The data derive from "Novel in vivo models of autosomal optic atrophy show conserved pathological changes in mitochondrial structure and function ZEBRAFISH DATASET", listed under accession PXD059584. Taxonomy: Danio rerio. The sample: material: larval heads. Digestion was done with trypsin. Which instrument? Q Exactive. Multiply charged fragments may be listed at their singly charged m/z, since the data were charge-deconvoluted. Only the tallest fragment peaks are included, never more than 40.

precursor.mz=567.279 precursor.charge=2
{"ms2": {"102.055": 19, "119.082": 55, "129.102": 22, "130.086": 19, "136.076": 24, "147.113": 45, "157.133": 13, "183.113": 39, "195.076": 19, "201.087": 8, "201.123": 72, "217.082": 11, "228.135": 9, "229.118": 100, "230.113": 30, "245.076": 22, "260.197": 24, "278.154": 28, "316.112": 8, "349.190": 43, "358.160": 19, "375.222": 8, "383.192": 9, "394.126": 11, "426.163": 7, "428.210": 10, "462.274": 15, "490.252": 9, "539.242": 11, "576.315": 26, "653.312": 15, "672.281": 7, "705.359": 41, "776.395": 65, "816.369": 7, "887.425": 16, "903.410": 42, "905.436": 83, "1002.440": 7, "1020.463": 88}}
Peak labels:
m/z 147.113: y1 +K
m/z 278.154: y2 +M
m/z 349.190: y3 +A
m/z 462.274: y4 +L
m/z 576.315: y5 +N
m/z 705.359: y6 +E
m/z 776.395: y7 +A
m/z 905.436: y8 +E
m/z 1020.463: y9 +D
m/z 229.118: b2 +LD
m/z 358.160: b3 +E
m/z 672.281: b6 +AEN
m/z 129.102: y1-H2O
m/z 130.086: y1-NH3
m/z 887.425: y8-H2O
m/z 201.123: a2
m/z 201.087: int EA
m/z 217.082: int DE-CO
m/z 228.135: int NL
m/z 245.076: int DE
m/z 316.112: int DEA
m/z 428.210: int AENL
m/z 102.055: imm(E)
Proposed sequence: LDEAENLAMK
Certainty: secure, 98%
Mods: none
Chemical formula: C47H80N12O18S
Monoisotopic mass: 1132.5434 Da
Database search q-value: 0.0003